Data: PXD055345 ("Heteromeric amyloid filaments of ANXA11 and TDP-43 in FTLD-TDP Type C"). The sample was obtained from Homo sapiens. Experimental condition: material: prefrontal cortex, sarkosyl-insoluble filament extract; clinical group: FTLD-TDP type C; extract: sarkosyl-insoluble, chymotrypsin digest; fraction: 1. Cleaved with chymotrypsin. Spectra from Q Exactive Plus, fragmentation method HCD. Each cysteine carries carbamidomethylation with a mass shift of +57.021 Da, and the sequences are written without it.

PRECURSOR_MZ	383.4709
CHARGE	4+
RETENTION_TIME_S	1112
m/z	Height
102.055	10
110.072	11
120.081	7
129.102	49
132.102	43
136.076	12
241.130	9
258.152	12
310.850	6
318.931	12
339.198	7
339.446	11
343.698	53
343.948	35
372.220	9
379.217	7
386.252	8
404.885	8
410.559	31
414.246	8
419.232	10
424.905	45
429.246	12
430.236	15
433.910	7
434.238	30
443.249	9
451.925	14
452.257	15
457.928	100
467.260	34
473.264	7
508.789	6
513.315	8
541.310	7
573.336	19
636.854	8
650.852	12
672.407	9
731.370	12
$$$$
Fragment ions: 132.10 y1+ | 573.34 y5+ | 672.41 y6+ | 508.79 y9++ | 386.25 b3+ | 731.37 b6+ | 430.24 b7++ | 410.56 b10+++ | 650.85 b11++ | 434.24 b11+++ | 467.26 b12+++ | 241.13 b2-NH3+ | 379.22 prec-NH3++++ | 414.25 int(RKE) | 102.06 imm(E)
Proposed peptide: TRKESEKVDRAVL
Estimated probability: 0.99
Modifications: none
Molecular formula: C64H115N21O22
Precursor mass error: +1.3 ppm
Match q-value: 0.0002
Protein match: Optineurin (OPTN, Q96CV9)
Residues: 411-423
Organism: Homo sapiens
Order not fixed by the main ion series: T1-K3, S5-E6, D9-R10